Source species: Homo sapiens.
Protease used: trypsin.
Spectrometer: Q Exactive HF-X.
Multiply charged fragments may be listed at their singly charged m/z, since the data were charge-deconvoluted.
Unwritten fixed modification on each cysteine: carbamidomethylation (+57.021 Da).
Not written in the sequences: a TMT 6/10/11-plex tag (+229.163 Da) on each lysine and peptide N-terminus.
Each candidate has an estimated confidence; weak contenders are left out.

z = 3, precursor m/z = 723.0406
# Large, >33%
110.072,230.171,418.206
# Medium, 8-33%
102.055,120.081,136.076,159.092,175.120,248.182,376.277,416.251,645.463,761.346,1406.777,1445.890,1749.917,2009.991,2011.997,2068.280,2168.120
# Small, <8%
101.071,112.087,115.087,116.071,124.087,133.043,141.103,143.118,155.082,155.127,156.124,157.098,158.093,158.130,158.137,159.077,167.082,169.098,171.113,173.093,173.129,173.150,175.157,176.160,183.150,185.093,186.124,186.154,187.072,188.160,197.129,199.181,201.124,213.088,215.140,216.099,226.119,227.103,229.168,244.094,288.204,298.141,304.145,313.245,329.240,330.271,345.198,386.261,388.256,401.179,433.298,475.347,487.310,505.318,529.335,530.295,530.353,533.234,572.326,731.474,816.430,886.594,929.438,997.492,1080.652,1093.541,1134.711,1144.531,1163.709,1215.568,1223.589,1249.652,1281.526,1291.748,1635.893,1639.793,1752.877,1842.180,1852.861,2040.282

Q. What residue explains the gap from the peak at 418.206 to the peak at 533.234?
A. For a gap of 115.028, the match is aspartate (D), with residue mass 115.027.

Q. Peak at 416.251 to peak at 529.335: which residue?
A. Subtraction gives 113.084, which matches the residue mass of leucine or isoleucine (L/I) (113.084).

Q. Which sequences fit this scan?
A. WLKFEEDVEDGGER
Confidence: 99%

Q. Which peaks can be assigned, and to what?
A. 102.055 -> immonium E | 112.087 -> immonium R-NH3 | 120.081 -> immonium F | 158.093 -> y1-NH3 | 159.092 -> immonium W | 175.120 -> y1 | 230.171 -> intact tag | 244.094 -> internal-GGE | 388.256 -> a1 | 401.179 -> y4-NH3 | 416.251 -> b1 | 418.206 -> y4 | 529.335 -> b2 | 533.234 -> y5 | 761.346 -> y7 | 886.594 -> b3 | 1281.526 -> y11 | 1291.748 -> b6 | 1406.777 -> b7 | 1749.917 -> b10